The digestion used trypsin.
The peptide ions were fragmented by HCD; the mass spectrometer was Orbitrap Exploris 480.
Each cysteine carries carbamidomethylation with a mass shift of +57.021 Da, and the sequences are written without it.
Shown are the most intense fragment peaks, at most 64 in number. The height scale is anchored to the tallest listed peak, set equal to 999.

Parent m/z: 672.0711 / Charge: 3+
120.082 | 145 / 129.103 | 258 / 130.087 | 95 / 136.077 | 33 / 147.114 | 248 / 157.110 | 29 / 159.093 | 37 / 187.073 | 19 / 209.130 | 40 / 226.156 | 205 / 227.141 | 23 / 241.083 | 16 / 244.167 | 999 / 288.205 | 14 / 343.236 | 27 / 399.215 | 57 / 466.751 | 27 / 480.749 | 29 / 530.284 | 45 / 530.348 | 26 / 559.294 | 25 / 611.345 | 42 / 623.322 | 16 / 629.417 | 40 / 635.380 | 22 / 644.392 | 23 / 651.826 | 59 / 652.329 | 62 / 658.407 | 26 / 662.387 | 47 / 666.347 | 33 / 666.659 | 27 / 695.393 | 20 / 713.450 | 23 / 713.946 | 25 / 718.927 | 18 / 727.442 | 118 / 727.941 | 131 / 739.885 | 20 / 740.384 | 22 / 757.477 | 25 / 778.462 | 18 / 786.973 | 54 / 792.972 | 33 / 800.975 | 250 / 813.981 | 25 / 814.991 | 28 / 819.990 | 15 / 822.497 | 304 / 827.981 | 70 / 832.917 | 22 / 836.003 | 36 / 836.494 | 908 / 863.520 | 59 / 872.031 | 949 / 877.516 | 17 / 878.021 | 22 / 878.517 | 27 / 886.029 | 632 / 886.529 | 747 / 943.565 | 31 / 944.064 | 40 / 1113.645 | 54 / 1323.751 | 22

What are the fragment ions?
147.114 = y1+ +K, 244.167 = y2+ +P, 343.236 = y3+ +V, 530.348 = b4+, 629.417 = b5+ +V, 757.477 = b6+ +Q, 1113.645 = b9+ +LQD, 635.380 = b10++ +R, 727.442 = b12++ +AL, 800.975 = b13++ +F, 836.494 = b14++ +A, 886.029 = b15++ +V, 129.103 = y1-H2O+, 130.087 = y1-NH3+, 226.156 = y2-H2O+, 227.141 = y2-NH3+, 1323.751 = b11-NH3+, 662.387 = b11-NH3++, 718.927 = b12-NH3++, 827.981 = b14-NH3++, 877.516 = b15-NH3++, 120.082 = Imm-F, 727.941 = b12++ M+1, 878.021 = b15-NH3++ M+1, 878.517 = b15-NH3++ M+2, 886.529 = b15++ M+1

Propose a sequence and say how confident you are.
RLFLVQLQDRALFAVPK - 99%

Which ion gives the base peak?
The peak at m/z 244.167 is the ion y2+, which here means the last 2 residues (PK), charge 1+.

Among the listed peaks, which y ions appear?
y1, y2 and y3.

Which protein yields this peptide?
Cleavage and polyadenylation specificity factor subunit 5 (LOC113508922, A0A7E5X3X5), residues 173 to 189.